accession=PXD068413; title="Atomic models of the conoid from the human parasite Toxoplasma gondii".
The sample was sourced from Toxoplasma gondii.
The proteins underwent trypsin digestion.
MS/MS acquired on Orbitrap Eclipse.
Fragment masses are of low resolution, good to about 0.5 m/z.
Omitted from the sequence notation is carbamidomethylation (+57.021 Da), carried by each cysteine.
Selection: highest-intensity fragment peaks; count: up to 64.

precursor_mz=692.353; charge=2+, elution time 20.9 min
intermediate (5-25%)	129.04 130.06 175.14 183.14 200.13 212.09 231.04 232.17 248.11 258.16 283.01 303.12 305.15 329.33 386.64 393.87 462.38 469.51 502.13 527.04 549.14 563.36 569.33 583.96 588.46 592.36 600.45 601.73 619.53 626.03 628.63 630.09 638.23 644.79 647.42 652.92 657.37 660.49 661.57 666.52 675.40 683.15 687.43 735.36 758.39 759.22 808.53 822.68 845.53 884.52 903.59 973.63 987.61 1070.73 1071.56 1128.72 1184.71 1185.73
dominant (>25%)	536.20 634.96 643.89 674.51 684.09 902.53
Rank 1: AQGGPAGSASPSLAGR, 0.99
Mods: none
Molecular formula: C56H94N20O21
Monoisotopic mass: 1382.6902 Da
Matched intensity: 32%
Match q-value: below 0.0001
Taxon: Toxoplasma gondii
Precursor neutral mass: 1382.691 Da
Matched peaks: 902.53 (y10) | 687.43 (y7) | 1184.71 (y14) | 175.14 (y1) | 200.13 (b2) | 600.45 (y6) | 903.59 (y10 isotope) | 1070.73 (y12) | 845.53 (y9) | 758.39 (y8) | 1185.73 (y14 isotope) | 232.17 (y2) | 884.52 (y10-H2O) | 1071.56 (y12 isotope) | 973.63 (y11) | 183.14 (b2-NH3) | 759.22 (y8 isotope) | 303.12 (y3)